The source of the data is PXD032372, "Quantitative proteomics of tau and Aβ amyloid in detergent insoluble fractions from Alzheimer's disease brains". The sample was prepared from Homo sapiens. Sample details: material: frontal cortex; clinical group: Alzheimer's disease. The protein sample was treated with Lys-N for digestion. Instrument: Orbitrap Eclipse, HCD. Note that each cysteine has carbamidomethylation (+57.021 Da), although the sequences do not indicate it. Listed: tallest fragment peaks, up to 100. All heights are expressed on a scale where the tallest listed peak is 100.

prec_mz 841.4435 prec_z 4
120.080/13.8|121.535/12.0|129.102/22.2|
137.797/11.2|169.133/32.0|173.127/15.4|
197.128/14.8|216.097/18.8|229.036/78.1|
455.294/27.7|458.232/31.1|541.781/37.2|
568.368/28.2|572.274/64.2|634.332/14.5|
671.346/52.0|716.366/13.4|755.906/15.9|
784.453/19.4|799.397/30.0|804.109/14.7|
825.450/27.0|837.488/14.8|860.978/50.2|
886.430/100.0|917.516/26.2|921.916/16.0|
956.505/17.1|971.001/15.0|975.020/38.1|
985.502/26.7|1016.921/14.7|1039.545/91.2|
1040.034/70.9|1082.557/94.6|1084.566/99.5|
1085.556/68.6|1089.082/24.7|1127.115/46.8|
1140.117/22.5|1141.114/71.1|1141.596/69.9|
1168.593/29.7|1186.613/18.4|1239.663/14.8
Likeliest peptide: KGVGIISEGN(deam)ETVEDIAARLNIPVSQVNPRDA (prob. 95%)
PTMs: deamidation on N10
Monoisotopic mass: 3361.7478 Da
Bonds covered: 19 of 31
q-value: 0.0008
Ions assigned:
886.430	y8
1084.566	b21++
1082.557	y10
1039.545	y19++
1141.114	b22++
1085.556	b11
572.274	y5
671.346	y6
860.978	y16++
975.020	y18++
541.781	y10++
169.133	int PV-CO
458.232	y4
799.397	y7
1168.593	b12-H2O
455.294	b5
825.450	y15++
985.502	y9
917.516	y17++
1089.082	y20++
784.453	b8
216.097	int SQ
1186.613	b12
956.505	b10
971.001	b19++
197.128	int PV
634.332	b13-H2O++